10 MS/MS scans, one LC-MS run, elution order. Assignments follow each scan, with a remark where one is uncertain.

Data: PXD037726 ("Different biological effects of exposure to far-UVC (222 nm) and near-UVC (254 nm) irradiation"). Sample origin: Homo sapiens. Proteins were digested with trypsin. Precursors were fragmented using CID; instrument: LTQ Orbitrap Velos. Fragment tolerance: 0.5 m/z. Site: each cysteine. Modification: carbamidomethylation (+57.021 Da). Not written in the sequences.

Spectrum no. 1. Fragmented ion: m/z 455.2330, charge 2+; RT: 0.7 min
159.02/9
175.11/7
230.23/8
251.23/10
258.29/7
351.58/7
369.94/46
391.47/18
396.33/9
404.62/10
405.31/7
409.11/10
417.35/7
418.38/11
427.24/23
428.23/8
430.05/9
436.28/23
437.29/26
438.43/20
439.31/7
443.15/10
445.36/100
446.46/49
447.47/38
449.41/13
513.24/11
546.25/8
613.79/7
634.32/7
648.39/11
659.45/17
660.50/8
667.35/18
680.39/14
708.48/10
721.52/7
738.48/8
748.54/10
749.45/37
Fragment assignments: 391.47 = y3; 648.39 = y5; 749.45 = y6
ID: CTEKMIK
Estimated probability: 0.65
Neutral mass: 908.451 Da

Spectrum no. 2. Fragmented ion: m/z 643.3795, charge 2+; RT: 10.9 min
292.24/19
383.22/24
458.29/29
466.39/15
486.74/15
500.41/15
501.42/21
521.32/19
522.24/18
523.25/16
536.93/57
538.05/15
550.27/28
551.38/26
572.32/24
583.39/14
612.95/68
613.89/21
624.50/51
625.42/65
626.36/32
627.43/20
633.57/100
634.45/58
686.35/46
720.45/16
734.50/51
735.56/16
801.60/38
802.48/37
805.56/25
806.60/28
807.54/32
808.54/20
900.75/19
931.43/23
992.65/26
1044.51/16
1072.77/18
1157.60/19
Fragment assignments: 458.29 = y4; 466.39 = b4-H2O or y8^2; 931.43 = y8; 1044.51 = y9; 1157.60 = y10
ID: KLLEESKVSPR
Estimated probability: 0.85
Modifications: none | Precursor mass error: +3.3 ppm | Intensity explained: 8% | Protein's organism: Homo sapiens | Neutral mass: 1284.744 Da

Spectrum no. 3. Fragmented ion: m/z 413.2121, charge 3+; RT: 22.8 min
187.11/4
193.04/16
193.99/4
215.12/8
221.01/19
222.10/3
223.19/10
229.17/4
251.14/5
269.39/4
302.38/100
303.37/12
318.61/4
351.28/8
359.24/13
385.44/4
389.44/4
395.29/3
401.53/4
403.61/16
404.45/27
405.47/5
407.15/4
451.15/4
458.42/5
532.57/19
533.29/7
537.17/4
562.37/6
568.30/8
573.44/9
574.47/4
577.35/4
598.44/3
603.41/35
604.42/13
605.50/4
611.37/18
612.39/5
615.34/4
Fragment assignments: 532.57 = b12^2
ID: TDLVFGSGSAAGR
Estimated probability: 0.90
Modifications: none | Precursor mass error: +3.7 ppm | Intensity explained: 4% | Protein's organism: Homo sapiens | Neutral mass: 1236.614 Da

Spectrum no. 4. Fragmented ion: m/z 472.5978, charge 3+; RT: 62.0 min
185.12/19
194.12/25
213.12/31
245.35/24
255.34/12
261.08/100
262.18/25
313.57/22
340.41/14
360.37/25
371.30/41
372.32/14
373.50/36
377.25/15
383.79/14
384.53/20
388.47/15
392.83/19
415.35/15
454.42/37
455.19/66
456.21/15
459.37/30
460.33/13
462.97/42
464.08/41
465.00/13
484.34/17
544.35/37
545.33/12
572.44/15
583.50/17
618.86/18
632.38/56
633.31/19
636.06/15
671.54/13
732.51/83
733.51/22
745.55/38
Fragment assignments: 373.50 = y3; 583.50 = b5
ID: DKEPLISFLEPK
Estimated probability: 0.65
Neutral mass: 1414.772 Da

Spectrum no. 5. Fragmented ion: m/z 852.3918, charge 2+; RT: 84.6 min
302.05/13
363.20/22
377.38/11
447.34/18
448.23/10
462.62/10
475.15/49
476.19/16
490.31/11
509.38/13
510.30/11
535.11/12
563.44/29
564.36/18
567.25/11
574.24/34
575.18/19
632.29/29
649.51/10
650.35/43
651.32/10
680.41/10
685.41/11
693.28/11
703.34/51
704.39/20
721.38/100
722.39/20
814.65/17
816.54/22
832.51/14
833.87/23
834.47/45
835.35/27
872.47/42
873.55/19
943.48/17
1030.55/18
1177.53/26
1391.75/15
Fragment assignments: 363.20 = b3; 475.15 = y4; 476.19 = y4 13C; 574.24 = y5; 703.34 = y6-H2O; 704.39 = y6-H2O 13C; 721.38 = y6; 722.39 = y6 13C; 835.35 = y7
ID: CDSETLYNFVSNVR
Estimated probability: 0.90
Modifications: only the fixed ones | Precursor mass error: +4.1 ppm | Intensity explained: 37% | Protein's organism: Homo sapiens | Neutral mass: 1702.769 Da

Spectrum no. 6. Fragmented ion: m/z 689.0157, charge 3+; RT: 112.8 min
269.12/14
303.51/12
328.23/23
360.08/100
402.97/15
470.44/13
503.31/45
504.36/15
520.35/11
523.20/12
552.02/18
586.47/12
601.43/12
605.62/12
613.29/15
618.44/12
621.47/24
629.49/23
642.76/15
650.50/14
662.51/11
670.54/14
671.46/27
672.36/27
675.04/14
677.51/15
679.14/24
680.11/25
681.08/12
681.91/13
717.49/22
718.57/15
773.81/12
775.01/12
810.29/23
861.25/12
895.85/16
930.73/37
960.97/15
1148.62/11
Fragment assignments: 360.08 = b5^2; 523.20 = b8^2; 680.11 = b11^2; 810.29 = b13^2; 930.73 = b7
ID: DRFWLVINQEGNM[Oxidation]VTAR
Estimated probability: 0.85
Modifications: oxidation on M13 | Precursor mass error: +2.0 ppm | Intensity explained: 25% | Protein's organism: Homo sapiens | Neutral mass: 2064.025 Da

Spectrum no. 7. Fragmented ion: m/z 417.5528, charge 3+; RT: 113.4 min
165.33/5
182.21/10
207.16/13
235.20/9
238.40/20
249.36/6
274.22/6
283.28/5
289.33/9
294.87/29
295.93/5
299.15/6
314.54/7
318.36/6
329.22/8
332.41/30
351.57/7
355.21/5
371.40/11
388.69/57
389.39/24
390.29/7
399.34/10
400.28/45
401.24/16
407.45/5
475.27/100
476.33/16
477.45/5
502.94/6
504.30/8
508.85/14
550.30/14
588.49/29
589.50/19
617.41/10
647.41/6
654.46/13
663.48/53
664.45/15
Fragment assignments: 207.16 = a2; 235.20 = b2; 238.40 = y5^2; 289.33 = y3; 294.87 = y6^2; 332.41 = b5^2; 351.57 = y7^2; 388.69 = b6^2; 400.28 = y4-H2O; 401.24 = y4-H2O 13C; 475.27 = y5; 476.33 = y5 13C; 550.30 = b4; 588.49 = y6; 663.48 = b5; 664.45 = b5 13C
ID: SFWELIGEAAK
Estimated probability: 0.98
Modifications: none | Precursor mass error: +1.8 ppm | Intensity explained: 69% | Protein's organism: Homo sapiens | Neutral mass: 1249.637 Da

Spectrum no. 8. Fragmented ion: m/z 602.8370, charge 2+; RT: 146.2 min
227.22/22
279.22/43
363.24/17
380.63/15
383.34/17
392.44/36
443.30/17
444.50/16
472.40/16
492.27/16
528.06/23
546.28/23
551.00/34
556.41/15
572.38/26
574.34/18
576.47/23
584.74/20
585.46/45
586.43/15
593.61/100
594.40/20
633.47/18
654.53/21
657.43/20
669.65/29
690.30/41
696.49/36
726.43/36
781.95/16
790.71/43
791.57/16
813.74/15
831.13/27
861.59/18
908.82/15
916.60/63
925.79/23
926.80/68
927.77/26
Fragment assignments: 572.38 = y5; 593.61 = parent-H2O^2; 633.47 = b6; 669.65 = y6; 690.30 = b7
ID: [Acetyl]-MPPPAPGARLR
Estimated probability: 0.55
Neutral mass: 1203.659 Da

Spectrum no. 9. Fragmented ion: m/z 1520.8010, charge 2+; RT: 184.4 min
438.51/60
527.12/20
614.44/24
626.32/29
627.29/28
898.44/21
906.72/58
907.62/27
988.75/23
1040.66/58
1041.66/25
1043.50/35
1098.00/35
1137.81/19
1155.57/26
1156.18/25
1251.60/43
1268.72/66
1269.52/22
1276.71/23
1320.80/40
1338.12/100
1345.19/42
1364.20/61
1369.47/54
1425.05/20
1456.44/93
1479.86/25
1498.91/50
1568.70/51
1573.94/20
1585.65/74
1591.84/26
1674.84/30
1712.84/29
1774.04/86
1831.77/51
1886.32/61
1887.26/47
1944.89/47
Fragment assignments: 527.12 = b4; 626.32 = b5; 1040.66 = b9; 1041.66 = b9 13C; 1098.00 = y10; 1137.81 = b10-H2O; 1155.57 = b10; 1251.60 = b11-NH3; 1268.72 = b11; 1369.47 = b12; 1585.65 = b14; 1774.04 = b16; 1886.32 = y18; 1887.26 = y18 13C
ID: HNFQVEAVDDITSETSGILQDLLLALAK
Estimated probability: 0.90
Modifications: none | Precursor mass error: +3.6 ppm | Intensity explained: 38% | Protein's organism: Homo sapiens | Neutral mass: 3039.587 Da

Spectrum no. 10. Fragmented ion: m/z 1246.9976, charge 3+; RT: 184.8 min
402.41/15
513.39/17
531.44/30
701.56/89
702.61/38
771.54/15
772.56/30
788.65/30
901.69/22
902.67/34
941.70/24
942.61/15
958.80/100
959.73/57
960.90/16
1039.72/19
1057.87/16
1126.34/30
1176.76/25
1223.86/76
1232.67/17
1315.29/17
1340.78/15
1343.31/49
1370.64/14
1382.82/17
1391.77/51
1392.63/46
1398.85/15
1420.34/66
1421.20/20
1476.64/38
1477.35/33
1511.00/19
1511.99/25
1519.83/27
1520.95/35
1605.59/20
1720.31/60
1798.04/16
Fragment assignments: 402.41 = y3; 513.39 = y4-H2O or b5-NH3; 531.44 = y4; 701.56 = y6; 702.61 = y6 13C; 771.54 = b7; 788.65 = y7; 901.69 = y8; 941.70 = y9-NH3; 942.61 = y9-NH3 13C; 958.80 = y9; 959.73 = y9 13C; 1039.72 = y10-H2O; 1057.87 = y10; 1223.86 = b11; 1315.29 = y25^2; 1476.64 = b28^2; 1511.00 = b14; 1519.83 = b29^2
ID: EGVFPLQPELLSSLGDEELTLTEALVGLSGLEVQR
Estimated probability: 0.90
Modifications: none | Precursor mass error: +2.5 ppm | Intensity explained: 51% | Protein's organism: Homo sapiens | Neutral mass: 3737.971 Da